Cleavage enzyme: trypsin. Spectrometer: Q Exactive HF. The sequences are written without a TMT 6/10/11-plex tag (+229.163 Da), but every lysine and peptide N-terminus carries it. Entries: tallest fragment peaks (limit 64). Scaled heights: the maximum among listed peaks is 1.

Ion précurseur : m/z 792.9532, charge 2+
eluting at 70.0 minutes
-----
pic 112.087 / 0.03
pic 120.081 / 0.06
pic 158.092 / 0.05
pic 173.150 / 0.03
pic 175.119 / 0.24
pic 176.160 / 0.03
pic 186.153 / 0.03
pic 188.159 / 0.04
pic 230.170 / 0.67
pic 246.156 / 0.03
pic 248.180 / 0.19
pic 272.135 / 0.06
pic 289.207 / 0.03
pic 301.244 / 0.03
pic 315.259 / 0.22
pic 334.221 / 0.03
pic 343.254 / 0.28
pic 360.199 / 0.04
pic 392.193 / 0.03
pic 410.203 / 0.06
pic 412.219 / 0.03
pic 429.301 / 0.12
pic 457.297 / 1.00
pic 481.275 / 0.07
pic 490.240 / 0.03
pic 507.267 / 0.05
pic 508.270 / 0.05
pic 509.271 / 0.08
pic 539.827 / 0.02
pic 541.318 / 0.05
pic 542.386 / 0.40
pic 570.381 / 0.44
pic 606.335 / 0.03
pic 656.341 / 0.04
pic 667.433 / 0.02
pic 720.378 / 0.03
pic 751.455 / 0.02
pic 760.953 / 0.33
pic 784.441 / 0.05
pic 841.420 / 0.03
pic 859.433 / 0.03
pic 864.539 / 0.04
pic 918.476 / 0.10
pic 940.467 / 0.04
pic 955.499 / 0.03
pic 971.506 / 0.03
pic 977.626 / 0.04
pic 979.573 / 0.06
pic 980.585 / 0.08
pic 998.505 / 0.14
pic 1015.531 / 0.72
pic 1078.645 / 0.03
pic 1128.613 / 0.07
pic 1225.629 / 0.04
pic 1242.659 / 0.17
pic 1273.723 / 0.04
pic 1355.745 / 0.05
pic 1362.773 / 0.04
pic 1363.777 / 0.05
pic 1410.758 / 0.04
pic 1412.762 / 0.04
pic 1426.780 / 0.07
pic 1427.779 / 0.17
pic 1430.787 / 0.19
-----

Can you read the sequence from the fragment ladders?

With m/z 792.9532 and charge 2+, the precursor has a neutral mass of 1583.892 Da.

y ladder from the C-terminus, baseline water + proton = 19.018:
y1 175.119: +156.101 = R
y3 360.199: +185.080 = possibly A + N, or G + Q (order not shown)
y4 507.267: +147.068 = F
y5 606.335: +99.068 = V
y6 720.378: +114.043 = N
y8 918.476: +198.098 = possibly P + T (order not shown)
y9 1015.531: +97.055 = P
y10 1128.613: +113.082 = L/I
y11 1242.659: +114.046 = N
From the final y ion to the whole peptide (MH+): 342.24 = L/I with the terminal +229.16

Reading the b ions from the N-terminus, with a proton (1.007) as the start:
b1 343.254: +342.247 = L/I with the terminal +229.16
b2 457.297: +114.043 = N
b3 570.381: +113.084 = L/I
b4 667.433: +97.052 = P
b? 979.573: +312.140 = an open gap
b? 1078.645: +99.072 = V

These steps get as far as LNLP[198.098]NVF[185.080]R, leaving the gaps open. Each L may be isoleucine.

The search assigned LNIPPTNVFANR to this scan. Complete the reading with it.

198.098: PT, 198.100 by calculation
185.080: AN, 185.080 by calculation
The whole peptide comes to 1583.899 Da, against 1583.892 measured.

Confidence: 0.99
Peak identities: 112.087 -> R-NH3 immonium | 120.081 -> F immonium | 158.092 -> y1-NH3 | 175.119 -> y1 | 230.170 -> tag ion | 272.135 -> y2-NH3 | 315.259 -> a1 | 343.254 -> b1 | 360.199 -> y3 | 410.203 -> PPTN internal | 412.219 -> PTNV internal | 429.301 -> a2 | 457.297 -> b2 | 490.240 -> y4-NH3 | 507.267 -> y4 | 508.270 -> y9^2+ | 509.271 -> PPTNV internal | 542.386 -> a3 | 570.381 -> b3 | 606.335 -> y5 | 656.341 -> PPTNVF internal | 667.433 -> b4 | 720.378 -> y6 | 784.441 -> p-NH3^2+ | 918.476 -> y8 | 979.573 -> b7 | 998.505 -> y9-NH3 | 1015.531 -> y9 | 1078.645 -> b8 | 1128.613 -> y10 | 1225.629 -> y11-NH3 | 1242.659 -> y11